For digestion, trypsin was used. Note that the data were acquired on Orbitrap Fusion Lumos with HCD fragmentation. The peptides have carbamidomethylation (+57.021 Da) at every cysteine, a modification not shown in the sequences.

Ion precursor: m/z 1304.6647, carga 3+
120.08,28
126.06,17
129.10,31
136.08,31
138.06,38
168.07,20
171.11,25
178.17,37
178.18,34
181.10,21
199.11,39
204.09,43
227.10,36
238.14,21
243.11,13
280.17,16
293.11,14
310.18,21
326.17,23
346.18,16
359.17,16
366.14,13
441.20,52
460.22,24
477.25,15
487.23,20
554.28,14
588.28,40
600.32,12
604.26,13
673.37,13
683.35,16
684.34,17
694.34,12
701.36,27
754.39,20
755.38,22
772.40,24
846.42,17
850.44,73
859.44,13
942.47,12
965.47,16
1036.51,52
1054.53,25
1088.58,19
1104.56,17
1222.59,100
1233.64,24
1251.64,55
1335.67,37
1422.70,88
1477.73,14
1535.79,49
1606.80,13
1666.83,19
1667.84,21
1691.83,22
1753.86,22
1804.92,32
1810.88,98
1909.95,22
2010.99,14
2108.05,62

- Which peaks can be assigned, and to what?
  310.18 is y2+, 694.34 is y6+, 850.44 is y7+, 965.47 is y8+, 1036.51 is y9+, 1222.59 is y10+, 1335.67 is y11+, 1422.70 is y12+, 1535.79 is y13+, 1666.83 is y14+, 1753.86 is y15+, 1810.88 is y16+, 1909.95 is y17+, 2010.99 is y18+, 2108.05 is y19+, 1054.53 is y19++, 199.11 is b2+, 346.18 is b3+, 460.22 is b4+, 588.28 is b5+, 701.36 is b6+, 772.40 is b7+, 859.44 is b8+, 1088.58 is b10+, 1251.64 is b11+, 1477.73 is b13+, 1691.83 is b15+, 846.42 is b15++, 1804.92 is b16+, 129.10 is y1-H2O+, 181.10 is b2-H2O+, 683.35 is b6-H2O+, 754.39 is b7-H2O+, 755.38 is b7-NH3+, 942.47 is b9-H2O+, 1233.64 is b11-H2O+, 171.11 is a2+, 673.37 is a6+, 227.10 is PE internal, 243.11 is NQ internal, 293.11 is EY internal, 326.17 is PEV internal, 359.17 is PFN internal, 441.20 is PEVD internal, 487.23 is PFNQ internal, 554.28 is PEVDL internal, 600.32 is PFNQL internal, 120.08 is immonium F, 136.08 is immonium Y, 1667.84 is y14+ M+1

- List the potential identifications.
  {"TPFNQLASTKYPEVDLPTVGSMLSIWADRPSAEYK": "99%"}

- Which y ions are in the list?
  y2, y6, y7, y8, y9, y10, y11, y12, y13, y14, y15, y16, y17, y18 and y19.

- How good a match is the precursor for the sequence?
  The theoretical m/z is 1304.6557, which gives an error of +6.9 ppm.

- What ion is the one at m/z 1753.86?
  What appears at m/z 1753.86 is y15+, namely the last 15 residues (SMLSIWADRPSAEYK), charge 1+.